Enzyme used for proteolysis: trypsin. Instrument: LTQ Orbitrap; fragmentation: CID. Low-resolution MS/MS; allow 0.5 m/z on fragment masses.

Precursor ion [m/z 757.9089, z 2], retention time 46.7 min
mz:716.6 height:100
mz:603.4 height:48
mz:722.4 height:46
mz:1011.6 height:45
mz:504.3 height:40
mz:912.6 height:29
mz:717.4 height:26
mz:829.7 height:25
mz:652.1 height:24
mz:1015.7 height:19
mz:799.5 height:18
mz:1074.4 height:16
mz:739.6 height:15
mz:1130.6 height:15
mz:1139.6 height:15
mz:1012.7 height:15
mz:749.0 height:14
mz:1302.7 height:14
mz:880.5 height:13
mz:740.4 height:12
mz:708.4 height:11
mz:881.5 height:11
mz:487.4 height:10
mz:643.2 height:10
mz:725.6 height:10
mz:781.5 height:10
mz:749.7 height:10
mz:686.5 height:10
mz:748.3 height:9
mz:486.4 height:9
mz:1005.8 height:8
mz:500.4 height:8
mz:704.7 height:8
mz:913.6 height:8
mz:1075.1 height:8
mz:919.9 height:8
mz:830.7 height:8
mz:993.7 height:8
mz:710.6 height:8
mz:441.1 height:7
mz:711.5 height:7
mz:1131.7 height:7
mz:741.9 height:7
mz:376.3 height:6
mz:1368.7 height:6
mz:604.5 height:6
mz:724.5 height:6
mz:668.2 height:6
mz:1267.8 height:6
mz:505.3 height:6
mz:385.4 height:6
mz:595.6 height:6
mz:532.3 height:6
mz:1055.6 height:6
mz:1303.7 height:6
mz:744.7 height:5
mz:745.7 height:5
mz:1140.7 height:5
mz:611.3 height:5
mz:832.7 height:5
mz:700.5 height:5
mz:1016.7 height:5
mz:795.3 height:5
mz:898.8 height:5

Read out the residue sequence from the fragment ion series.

The precursor at m/z 757.9089, charge 2+, has a neutral mass of 1513.803 Da.

y ladder as read from the C-terminus, with water plus a proton (19.018) as the base:
y(n) 376.3: +357.3 = unidentified residues
y(n) 504.3: +128.0 = K/Q
y(n) 603.4: +99.1 = V
y(n) 716.6: +113.2 = L/I
y(n) 829.7: +113.1 = L/I
y(n) 1015.7: +186.0 = a gap consistent with W, or A + D, or E + G, or S + V
y(n) 1130.6: +114.9 = D
y(n) 1302.7: +172.1 = D(+57.02)
Going from the last y ion to the whole peptide (MH+): 212.1 = a gap consistent with D + P, or L/I + V

The b ladder begins at 1.007 (a proton) and is read from the N-terminus:
b(n) 385.4: +384.4 = unidentified residues
b(n) 500.4: +115.0 = D
b(n) 686.5: +186.1 = a gap consistent with W, or A + D, or E + G, or S + V
b(n) 799.5: +113.0 = L/I
b(n) 912.6: +113.1 = L/I
b(n) 1011.6: +99.0 = V
b(n) 1139.6: +128.0 = K/Q
b(n) 1267.8: +128.2 = K/Q
b(n) 1368.7: +100.9 = T
Beyond the last b ion, up to the whole peptide (MH+, less water): 128.1 = K/Q

From these steps alone: (212.1 Da)D(+57.02)D(186.1 Da)LLV(K/Q)(K/Q)T(K/Q). Leu and Ile weigh the same, so both are written L.

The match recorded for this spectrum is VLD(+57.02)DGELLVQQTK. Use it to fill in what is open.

- VL: calculated 212.152, observed 212.1
- GE: calculated 186.064, observed 186.1
The peptide's calculated mass is 1513.799 Da.

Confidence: 85%
Interpreted peaks: y6 at 716.6; y5 at 603.4; b9 at 1011.6; y4 at 504.3; b8 at 912.6; y6 iso1 at 717.4; y7 at 829.7; y11^2 at 652.1; y9 at 1015.7; b7 at 799.5; y10 at 1130.6; b10 at 1139.6; b9 iso1 at 1012.7; p-H2O^2 at 749.0; y11 at 1302.7; y12^2 at 708.4; y4-NH3 at 487.4; b7-H2O at 781.5; b6 at 686.5; y4-H2O at 486.4; b4 at 500.4; b8 iso1 at 913.6; y7 iso1 at 830.7; b9-H2O at 993.7; y10 iso1 at 1131.7; y3 at 376.3; b12 at 1368.7; y5 iso1 at 604.5; b11 at 1267.8; y4 iso1 at 505.3; b3 at 385.4; y11 iso1 at 1303.7; b10 iso1 at 1140.7; y9 iso1 at 1016.7